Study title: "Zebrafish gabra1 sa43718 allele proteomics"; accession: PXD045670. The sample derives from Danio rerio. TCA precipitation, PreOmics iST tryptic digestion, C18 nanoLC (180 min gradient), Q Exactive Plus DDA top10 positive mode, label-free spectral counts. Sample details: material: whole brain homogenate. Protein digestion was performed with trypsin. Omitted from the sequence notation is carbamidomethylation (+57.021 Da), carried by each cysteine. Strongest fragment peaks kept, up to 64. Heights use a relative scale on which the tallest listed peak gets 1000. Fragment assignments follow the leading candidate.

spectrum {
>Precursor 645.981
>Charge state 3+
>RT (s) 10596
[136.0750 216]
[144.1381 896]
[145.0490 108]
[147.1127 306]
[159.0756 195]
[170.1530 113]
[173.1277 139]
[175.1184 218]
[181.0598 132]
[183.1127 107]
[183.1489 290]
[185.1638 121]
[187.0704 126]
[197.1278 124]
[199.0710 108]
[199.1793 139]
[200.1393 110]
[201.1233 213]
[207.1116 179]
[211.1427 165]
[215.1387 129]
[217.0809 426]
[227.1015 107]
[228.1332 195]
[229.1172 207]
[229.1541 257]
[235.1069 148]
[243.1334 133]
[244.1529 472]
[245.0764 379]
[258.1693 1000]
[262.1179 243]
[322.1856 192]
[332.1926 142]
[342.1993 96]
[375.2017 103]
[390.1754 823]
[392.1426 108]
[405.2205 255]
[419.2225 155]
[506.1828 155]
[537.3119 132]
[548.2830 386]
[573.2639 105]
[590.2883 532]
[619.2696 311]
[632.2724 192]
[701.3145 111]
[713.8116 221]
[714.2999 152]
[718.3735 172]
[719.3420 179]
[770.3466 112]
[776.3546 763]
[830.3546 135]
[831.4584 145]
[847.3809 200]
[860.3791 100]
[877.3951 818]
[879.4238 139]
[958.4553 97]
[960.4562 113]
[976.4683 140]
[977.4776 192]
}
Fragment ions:
147.1127  y1 +K
332.1926  y3 +NA
419.2225  y4 +S
590.2883  y6 +GN
719.3420  y7 +E
776.3546  y8 +G
877.3951  y9 +T
976.4683  y10 +V
245.0764  b2 +DE
392.1426  b3 +F
506.1828  b4 +N
619.2696  b5 +I
847.3809  b7 +VE
960.4562  b8 +L
200.1393  y2-H2O
201.1233  y2-NH3
573.2639  y6-NH3
860.3791  y9-NH3
958.4553  y10-H2O
701.3145  b6-NH3
830.3546  b7-NH3
217.0809  a2
342.1993  internal IVE
375.2017  internal FNI
Top hit: DEFNIVELVTGEGNSNAK - 99%
Monoisotopic mass: 1934.9222 Da
Backbone bonds with an ion: 13 of 17
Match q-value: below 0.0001
Source protein: Nucleoplasmin (npm2b, B2CQD3)
Residues: 49-66